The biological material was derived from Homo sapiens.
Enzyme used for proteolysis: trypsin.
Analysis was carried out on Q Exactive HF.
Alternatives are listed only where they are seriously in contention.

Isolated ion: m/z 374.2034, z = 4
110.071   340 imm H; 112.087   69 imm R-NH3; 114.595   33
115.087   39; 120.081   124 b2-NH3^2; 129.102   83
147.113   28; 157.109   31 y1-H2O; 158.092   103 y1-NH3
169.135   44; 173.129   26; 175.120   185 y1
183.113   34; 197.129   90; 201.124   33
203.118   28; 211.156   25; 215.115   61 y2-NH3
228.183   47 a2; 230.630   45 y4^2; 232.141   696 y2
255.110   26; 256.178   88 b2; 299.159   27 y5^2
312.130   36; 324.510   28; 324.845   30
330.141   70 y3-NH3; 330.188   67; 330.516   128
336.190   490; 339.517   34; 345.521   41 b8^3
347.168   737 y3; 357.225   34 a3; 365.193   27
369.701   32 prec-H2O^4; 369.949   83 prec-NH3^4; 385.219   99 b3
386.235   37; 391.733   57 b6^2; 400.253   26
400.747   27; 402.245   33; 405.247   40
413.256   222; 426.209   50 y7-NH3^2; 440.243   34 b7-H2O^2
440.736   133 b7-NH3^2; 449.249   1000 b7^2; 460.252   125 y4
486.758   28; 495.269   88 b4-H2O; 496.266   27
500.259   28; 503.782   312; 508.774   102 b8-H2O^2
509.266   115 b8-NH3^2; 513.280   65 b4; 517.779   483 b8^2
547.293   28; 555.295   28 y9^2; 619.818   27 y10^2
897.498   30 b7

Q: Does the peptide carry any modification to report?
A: Yes, report deamidation on N10.

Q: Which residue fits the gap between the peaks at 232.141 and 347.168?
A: Here the gap is 115.027, a match for asparagine (N) with deamidation with its residue mass of 115.027.

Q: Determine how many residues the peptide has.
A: Peptide length = 12 residues.

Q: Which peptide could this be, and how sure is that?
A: RVEQIRDHIN(deam)GR [99%]

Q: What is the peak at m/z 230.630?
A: The ion y4^2 accounts for m/z 230.630: the last 4 residues (INGR), charge 2+.

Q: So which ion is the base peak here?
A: The ion observed at m/z 449.249 is b7^2. It represents the first 7 residues (RVEQIRD), charge 2+.

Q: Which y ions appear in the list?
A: y1, y2, y3, y4, y5, y9 and y10.